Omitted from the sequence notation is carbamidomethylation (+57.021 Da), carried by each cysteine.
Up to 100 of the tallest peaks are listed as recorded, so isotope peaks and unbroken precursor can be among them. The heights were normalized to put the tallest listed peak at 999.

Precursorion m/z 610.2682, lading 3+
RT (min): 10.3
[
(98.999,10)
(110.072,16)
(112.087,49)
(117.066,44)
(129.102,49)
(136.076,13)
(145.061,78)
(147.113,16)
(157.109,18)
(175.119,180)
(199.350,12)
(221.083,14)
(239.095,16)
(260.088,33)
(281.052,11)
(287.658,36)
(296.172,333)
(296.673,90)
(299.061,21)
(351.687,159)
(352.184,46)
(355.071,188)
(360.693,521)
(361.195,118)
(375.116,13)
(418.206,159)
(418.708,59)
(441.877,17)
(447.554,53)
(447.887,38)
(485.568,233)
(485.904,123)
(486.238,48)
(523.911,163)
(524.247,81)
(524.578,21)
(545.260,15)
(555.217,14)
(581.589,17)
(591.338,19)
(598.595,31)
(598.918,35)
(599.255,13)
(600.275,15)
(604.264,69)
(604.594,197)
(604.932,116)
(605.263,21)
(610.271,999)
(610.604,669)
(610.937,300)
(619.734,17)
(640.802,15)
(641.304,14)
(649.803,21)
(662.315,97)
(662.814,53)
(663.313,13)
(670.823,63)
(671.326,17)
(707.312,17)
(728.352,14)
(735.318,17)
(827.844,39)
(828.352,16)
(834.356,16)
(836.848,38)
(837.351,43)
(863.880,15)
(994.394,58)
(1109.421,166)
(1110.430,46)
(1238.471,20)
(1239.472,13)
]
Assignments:
y(1): 175.119
y(4): 591.338
y(4)(2+): 296.172
y(5)(2+): 360.693
y(6)(2+): 418.206
y(10)(2+): 670.823
y(12)(3+): 523.911
b(2): 145.061
b(3): 260.088
b(4): 375.116
b(9): 994.394
b(10): 1109.421
b(10)(2+): 555.217
b(11): 1238.471
b(11)(2+): 619.734
b(14)(2+): 827.844
y(1)-H2O: 157.109
y(4)-NH3(2+): 287.658
y(5)-H2O(2+): 351.687
y(5)-NH3(2+): 352.184
y(8)-NH3(2+): 545.260
y(10)-NH3(2+): 662.315
y(13)-NH3(2+): 834.356
a(2): 117.066
prec-H2O(3+): 604.264
prec-NH3(3+): 604.594
prec(3+): 610.271
Imm-H: 110.072
Imm-R-NH3: 112.087
Imm-Y: 136.076
y(4)(2+) 13C: 296.673
y(5)(2+) 13C: 361.195
y(6)(2+) 13C: 418.708
y(12)(3+) 13C: 524.247
y(12)(3+) 13C2: 524.578
prec-NH3(3+) 13C: 604.932
prec-NH3(3+) 13C2: 605.263
prec(3+) 13C: 610.604
prec(3+) 13C2: 610.937
y(10)-NH3(2+) 13C: 662.814
y(10)-NH3(2+) 13C2: 663.313
y(10)(2+) 13C: 671.326
b(14)(2+) 13C: 828.352
b(10) 13C: 1110.430
b(11) 13C: 1239.472
Best candidate: SGDDNPHRDDEPYRR
Assignment confidence: high, 99%
Lower-ranked matches: none in contention
Calculated monoisotopic mass: 1827.7885 Da
Precursor error: -3.1 ppm
Intensity explained: 82%
Bonds covered: 8 of 14
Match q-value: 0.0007

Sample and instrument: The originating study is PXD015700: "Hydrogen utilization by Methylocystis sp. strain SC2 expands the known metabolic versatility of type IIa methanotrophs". The specimen is from Methylocystis hydrogenophila. Sample details: strain: SC2; material: cells. The enzyme used for digestion was trypsin. The spectra were recorded on Q Exactive.